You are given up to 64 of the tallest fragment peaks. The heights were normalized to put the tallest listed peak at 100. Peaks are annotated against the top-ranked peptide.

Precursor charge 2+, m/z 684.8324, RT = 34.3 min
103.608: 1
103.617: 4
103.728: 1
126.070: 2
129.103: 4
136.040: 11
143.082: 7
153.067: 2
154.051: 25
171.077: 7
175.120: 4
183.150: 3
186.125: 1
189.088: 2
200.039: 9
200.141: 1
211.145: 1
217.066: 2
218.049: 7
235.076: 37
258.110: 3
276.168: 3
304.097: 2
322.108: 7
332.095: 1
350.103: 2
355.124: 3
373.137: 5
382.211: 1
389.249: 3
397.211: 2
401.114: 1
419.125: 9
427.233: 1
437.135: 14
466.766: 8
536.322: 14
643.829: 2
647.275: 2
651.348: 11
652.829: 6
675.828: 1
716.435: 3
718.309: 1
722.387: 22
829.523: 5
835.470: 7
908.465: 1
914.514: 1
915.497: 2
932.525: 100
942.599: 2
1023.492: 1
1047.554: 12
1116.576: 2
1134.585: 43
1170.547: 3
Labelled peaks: b2-CH4SO+ (171.077) | y1+ (175.120) | internal PI-CO (183.150) | internal PI (211.145) | b2-H2O+ (217.066) | b2+ (235.076) | b3-CH4SO+ (258.110) | y2+ (276.168) | b3-H2O+ (304.097) | b3+ (322.108) | internal M[Oxidation]SD-H2O (332.095) | internal M[Oxidation]SD (350.103) | b4-CH4SO+ (373.137) | y3+ (389.249) | internal DPIA (397.211) | b4-H2O+ (419.125) | b4+ (437.135) | y8++ (466.766) | y4+ (536.322) | b6+ (647.275) | y5+ (651.348) | precursor-CH4SO++ (652.829) | precursor-H2O++ (675.828) | b7+ (718.309) | y6+ (722.387) | y7+ (835.470) | y8-H2O+ (914.514) | y8-NH3+ (915.497) | y8+ (932.525) | y9+ (1047.554) | y10-H2O+ (1116.576) | y10+ (1134.585)
Sequence: SM[Oxidation]SDPIADFLTR
Confidence: very strong, 99%
Other possibilities: none
Mods: oxidation on M2 | Molecular formula: C58H93N15O21S | Calculated monoisotopic mass: 1367.6391 Da | Mass error: +8.1 ppm | Share of listed intensity explained: 77% | Bonds covered: 10 of 11 | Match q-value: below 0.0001 | Measured neutral mass: 1367.650 Da
Probably mixed in: LGANAILGVSLAAAK (2+, m/z 684.92): b5+ (427.233) | y8+ (716.435) | y9+ (829.523) | y10+ (942.599)

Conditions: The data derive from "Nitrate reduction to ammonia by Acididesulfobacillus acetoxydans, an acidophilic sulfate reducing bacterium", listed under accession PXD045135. Source species: Acididesulfobacillus acetoxydans. Experimental condition: strain: DSM 29876; material: cells; medium: anoxic basal medium with glycerol and yeast extract; time: mid-exponential phase; treatment: sulfate as electron acceptor (20 mM sulfate). Digestion enzyme: trypsin. Precursors were fragmented using HCD; instrument: Orbitrap Exploris 480.